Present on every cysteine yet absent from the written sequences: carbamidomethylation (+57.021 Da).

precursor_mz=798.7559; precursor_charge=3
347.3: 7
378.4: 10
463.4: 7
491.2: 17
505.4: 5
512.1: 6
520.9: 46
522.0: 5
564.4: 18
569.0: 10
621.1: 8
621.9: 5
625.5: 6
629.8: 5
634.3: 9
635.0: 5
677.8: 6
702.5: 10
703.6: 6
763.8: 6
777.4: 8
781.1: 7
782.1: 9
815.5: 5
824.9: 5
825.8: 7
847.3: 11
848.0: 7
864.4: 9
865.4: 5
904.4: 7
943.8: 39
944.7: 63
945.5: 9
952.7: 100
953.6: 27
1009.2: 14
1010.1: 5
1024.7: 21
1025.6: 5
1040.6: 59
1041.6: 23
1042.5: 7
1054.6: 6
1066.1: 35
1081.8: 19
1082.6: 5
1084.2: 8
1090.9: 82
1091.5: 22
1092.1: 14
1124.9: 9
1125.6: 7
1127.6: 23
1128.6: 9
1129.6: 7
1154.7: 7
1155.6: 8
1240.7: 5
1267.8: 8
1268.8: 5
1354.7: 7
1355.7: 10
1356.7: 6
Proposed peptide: TIYLPGTSASYISPQINQIAEK [50%] / TIYLPGTSASYLSPQINQIAEK [50%]
The sequence fits with Ile and with Leu.
Peaks accounted for for the first candidate:
* 347.3 = y3+
* 378.4 = b3+
* 491.2 = b4+
* 520.9 = y9++
* 564.4 = y10++
* 569.0 = b11-H2O++
* 621.1 = y11++
* 625.5 = b12-H2O++
* 634.3 = b12++
* 677.8 = b13++
* 702.5 = y6+ or y12++
* 847.3 = b16++
* 943.8 = y8+
* 952.7 = y18++
* 1009.2 = y19++
* 1024.7 = b19++
* 1040.6 = y9+
* 1041.6 = y9+ isotope
* 1081.8 = y20-H2O++
* 1090.9 = y20++
* 1124.9 = b21++
* 1127.6 = y10+
* 1128.6 = y10+ isotope
* 1154.7 = b11+
* 1240.7 = y11+
* 1267.8 = b12+
* 1268.8 = b12+ isotope
* 1354.7 = b13+

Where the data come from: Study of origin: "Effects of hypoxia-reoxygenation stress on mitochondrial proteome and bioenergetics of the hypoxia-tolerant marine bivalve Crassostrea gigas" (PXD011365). Sample source (organism): Magallana gigas. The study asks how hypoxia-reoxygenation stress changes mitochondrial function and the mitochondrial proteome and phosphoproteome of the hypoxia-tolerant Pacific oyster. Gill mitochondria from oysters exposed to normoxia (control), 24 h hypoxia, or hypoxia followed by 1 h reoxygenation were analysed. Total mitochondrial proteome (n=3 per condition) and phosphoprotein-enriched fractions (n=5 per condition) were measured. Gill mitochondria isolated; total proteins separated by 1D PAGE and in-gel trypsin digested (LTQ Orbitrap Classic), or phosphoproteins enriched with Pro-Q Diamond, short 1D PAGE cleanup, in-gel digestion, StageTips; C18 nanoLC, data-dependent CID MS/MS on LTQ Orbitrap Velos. Sample conditions: material: gill mitochondria; extract: phosphoprotein-enriched mitochondrial proteins. Enzymatic digestion was performed using trypsin. For these spectra the fragmentation method was CID. MS2 resolution: low (0.5 m/z tolerance).